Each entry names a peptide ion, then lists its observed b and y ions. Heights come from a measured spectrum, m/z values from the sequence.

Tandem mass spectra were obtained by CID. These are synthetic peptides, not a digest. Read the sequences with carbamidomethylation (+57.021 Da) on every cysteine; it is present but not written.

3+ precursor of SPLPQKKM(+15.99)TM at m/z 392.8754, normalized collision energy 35
150.058	1	y1
185.092	9	b2
298.176	7	b3
327.669	1	y5^2+
440.225	88	y7^2+
463.760	1	b8^2+
496.767	100	y8^2+
514.284	7	b9^2+
523.287	12	b5
526.236	2	y4
545.293	45	y9^2+

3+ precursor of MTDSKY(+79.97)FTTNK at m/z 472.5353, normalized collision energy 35
233.095	5	b2
348.122	1	b3
362.203	2	y3
427.178	1	y6^2+
463.251	10	y4
491.226	1	y7^2+
534.742	14	y8^2+
592.255	63	y9^2+
610.320	1	y5
635.247	2	b10^2+
642.779	100	y10^2+

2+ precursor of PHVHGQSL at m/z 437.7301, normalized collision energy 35
132.102	4	y1
219.134	35	y2
235.119	65	b2
236.127	7	b4^2+
264.638	2	b5^2+
328.667	64	b6^2+
334.187	16	b3
347.193	4	y3
372.183	100	b7^2+
389.204	27	y7^2+
404.214	18	y4
471.246	67	b4
528.268	7	b5
541.273	38	y5
640.341	24	y6
656.326	45	b6
743.358	7	b7
777.400	5	y7

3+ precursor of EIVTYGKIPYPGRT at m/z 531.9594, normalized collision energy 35
215.624	19	y4^2+
243.134	6	b2
297.156	1	y5^2+
333.188	3	y3
342.202	6	b3
345.682	86	y6^2+
396.219	2	b7^2+
402.224	4	y7^2+
430.241	100	y4
443.250	14	b4
452.761	6	b8^2+
466.272	3	y8^2+
494.782	58	y9^2+
501.287	9	b9^2+
576.314	39	y10^2+
582.819	6	b10^2+
593.304	8	y5
606.313	2	b5
626.838	66	y11^2+
631.345	1	b11^2+
659.856	2	b12^2+
663.335	2	b6
676.372	55	y12^2+
690.357	46	y6
737.906	6	b13^2+
791.430	4	b7
803.441	1	y7
904.514	10	b8

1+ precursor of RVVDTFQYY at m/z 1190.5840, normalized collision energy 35
355.245	4	b3
470.272	100	b4
571.320	5	b5
718.388	7	b6
846.447	19	b7
1009.510	25	b8

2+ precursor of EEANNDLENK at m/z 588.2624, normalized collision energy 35
259.092	9	b2
261.156	69	y2
330.130	9	b3
390.198	64	y3
423.701	13	y7^2+
444.173	4	b4
459.220	53	y8^2+
503.282	53	y4
523.741	24	y9^2+
558.215	16	b5
618.309	73	y5
673.242	9	b6
732.352	78	y6
786.326	7	b7
846.395	100	y7
915.369	13	b8
917.432	56	y8
1029.412	29	b9

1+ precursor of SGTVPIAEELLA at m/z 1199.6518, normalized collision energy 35
626.351	7	b7
755.393	10	b8
855.482	83	y8
884.436	17	b9
954.551	7	y9
997.520	70	b10
1110.604	100	b11

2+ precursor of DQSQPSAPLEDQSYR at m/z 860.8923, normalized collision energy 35
244.093	1	b2
331.125	2	b3
425.214	5	y3
459.183	5	b4
504.243	2	y8^2+
539.762	1	y9^2+
553.273	4	y4
556.236	2	b5
631.804	19	y11^2+
643.268	2	b6
668.300	6	y5
695.833	17	y12^2+
714.305	18	b7
797.342	11	y6
803.379	1	y14^2+
1007.479	66	y8
1078.516	11	y9
1165.548	4	y10
1262.601	100	y11

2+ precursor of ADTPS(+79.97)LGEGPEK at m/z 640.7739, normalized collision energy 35
276.155	3	y2
288.119	16	b3
308.650	2	y6^2+
365.193	2	y7^2+
373.208	6	y3
385.172	2	b4
430.230	30	y4
448.692	7	y8^2+
497.218	100	y9^2+
547.742	74	y10^2+
552.170	4	b5
559.272	5	y5
605.255	5	y11^2+
616.294	25	y6
665.254	5	b6
729.378	6	y7
851.318	4	b8
896.376	11	y8
993.429	48	y9
1005.392	1	b10
1094.477	1	y10
1134.435	3	b11

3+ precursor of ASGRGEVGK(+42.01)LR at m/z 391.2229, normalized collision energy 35
159.076	8	b2
175.119	1	y1
229.658	2	y3^2+
258.169	16	y4^2+
279.635	3	b6^2+
288.203	11	y2
307.703	13	y5^2+
329.169	19	b7^2+
357.680	4	b8^2+
372.199	1	b4
400.735	2	y7^2+
442.733	7	b9^2+
458.309	7	y3
499.275	3	b10^2+
507.296	100	y9^2+
515.330	43	y4
550.812	55	y10^2+
558.263	10	b6
614.398	5	y5
657.331	8	b7

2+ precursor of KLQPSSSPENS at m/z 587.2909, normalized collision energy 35
220.093	4	y2
242.186	5	b2
370.245	66	b3
413.227	2	b8^2+
446.188	39	y4
467.298	3	b4
477.748	5	b9^2+
533.220	28	y5
534.770	60	b10^2+
554.330	30	b5
620.252	4	y6
641.362	29	b6
707.284	2	y7
728.394	51	b7
804.337	100	y8
825.446	3	b8
932.396	7	y9
954.489	22	b9
1045.480	2	y10

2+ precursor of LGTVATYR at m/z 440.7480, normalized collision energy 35
171.113	8	b2
175.119	8	y1
255.637	2	y4^2+
272.160	16	b3
305.171	2	y5^2+
338.182	16	y2
355.695	26	y6^2+
371.229	23	b4
384.206	1	y7^2+
510.267	100	y4
543.314	3	b6
609.336	26	y5
706.377	2	b7
710.383	23	y6
767.405	11	y7